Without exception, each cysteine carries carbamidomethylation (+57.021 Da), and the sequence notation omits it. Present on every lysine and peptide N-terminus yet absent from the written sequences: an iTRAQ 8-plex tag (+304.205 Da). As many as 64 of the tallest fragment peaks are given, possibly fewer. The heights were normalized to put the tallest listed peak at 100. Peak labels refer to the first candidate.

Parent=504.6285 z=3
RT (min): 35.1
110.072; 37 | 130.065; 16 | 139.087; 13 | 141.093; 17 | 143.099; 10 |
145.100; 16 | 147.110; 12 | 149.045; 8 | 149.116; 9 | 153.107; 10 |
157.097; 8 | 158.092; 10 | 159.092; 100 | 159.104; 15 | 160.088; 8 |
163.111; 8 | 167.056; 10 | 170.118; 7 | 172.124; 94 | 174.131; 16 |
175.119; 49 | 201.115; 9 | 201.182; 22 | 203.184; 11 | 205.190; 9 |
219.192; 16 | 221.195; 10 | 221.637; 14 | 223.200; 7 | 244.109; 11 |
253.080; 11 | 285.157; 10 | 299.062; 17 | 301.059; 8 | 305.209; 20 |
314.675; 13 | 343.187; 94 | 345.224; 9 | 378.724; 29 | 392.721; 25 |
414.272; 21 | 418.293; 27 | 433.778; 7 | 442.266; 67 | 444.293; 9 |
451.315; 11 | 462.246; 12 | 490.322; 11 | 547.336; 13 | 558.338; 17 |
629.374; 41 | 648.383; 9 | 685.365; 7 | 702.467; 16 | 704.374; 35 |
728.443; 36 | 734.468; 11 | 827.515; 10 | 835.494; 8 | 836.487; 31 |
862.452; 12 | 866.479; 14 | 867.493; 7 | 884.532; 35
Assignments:
y1 +R: 175.119
y3 +AV: 345.224
y4 +V: 444.293
y5 +N: 558.338
y6 +A: 629.374
y7 +V: 728.443
y8 +V: 827.515
y9 +G: 884.532
b1 +H: 442.266
b1(2+): 221.637
b2(2+) +W: 314.675
b3 +G: 685.365
b3(2+): 343.187
b4(2+) +V: 392.721
y1-NH3: 158.092
y9-NH3: 867.493
a1: 414.272
GV internal: 157.097
WG internal: 244.109
VAN internal: 285.157
Imm-H: 110.072
Imm-W: 159.092
Matches: {"HWGVVANVAVR": 0.99}
Mods: only the fixed ones; Precursor error: -2.6 ppm; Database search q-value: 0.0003

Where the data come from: The sample was obtained from Penaeus vannamei. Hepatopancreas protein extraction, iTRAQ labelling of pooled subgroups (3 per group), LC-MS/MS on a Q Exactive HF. Conditions of this sample: material: hepatopancreas; treatment: white spot syndrome virus infection; time: 12 h post infection. Proteolytic enzyme: trypsin. These spectra were measured on Q Exactive HF.